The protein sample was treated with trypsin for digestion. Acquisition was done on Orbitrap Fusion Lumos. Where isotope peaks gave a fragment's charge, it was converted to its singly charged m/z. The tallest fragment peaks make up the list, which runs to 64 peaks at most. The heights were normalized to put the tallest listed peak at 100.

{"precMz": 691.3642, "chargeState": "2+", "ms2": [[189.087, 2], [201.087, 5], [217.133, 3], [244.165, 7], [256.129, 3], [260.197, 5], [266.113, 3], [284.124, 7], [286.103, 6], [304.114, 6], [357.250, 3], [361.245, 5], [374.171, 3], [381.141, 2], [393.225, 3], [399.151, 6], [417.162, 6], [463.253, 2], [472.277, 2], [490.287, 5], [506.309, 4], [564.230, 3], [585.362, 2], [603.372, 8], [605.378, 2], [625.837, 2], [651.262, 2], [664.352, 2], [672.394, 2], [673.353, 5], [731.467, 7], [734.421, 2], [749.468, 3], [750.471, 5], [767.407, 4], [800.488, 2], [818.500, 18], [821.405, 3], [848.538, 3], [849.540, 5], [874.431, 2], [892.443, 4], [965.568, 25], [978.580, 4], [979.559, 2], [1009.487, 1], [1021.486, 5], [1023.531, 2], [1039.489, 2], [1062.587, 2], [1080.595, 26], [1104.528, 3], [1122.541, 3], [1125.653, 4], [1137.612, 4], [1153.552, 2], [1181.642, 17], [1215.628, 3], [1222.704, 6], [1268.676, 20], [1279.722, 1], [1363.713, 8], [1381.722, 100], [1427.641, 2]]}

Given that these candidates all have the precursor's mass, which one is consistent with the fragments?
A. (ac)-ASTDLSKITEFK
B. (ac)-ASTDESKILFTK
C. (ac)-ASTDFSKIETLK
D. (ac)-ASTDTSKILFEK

Answer: C
Matching b and y ions: 6 for A, 7 for B, 17 for C and 6 for D.

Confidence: 0.99
Fragment annotation: 189.087 [int(ST)] | 201.087 [b2] | 260.197 [y2] | 284.124 [b3-H2O] | 286.103 [int(STD-H2O)] | 304.114 [int(STD)] | 361.245 [y3] | 399.151 [b4-H2O] | 417.162 [b4] | 472.277 [y4-H2O] | 490.287 [y4] | 564.230 [b5] | 585.362 [y5-H2O] | 603.372 [y5] | 625.837 [y11-H2O++] | 651.262 [b6] | 731.467 [y6] | 800.488 [y7-H2O] | 818.500 [y7] | 874.431 [b8-H2O] | 892.443 [b8] | 965.568 [y8] | 1021.486 [b9] | 1062.587 [y9-H2O] | 1080.595 [y9] | 1104.528 [b10-H2O] | 1122.541 [b10] | 1181.642 [y10] | 1268.676 [y11] | 1381.722 [p]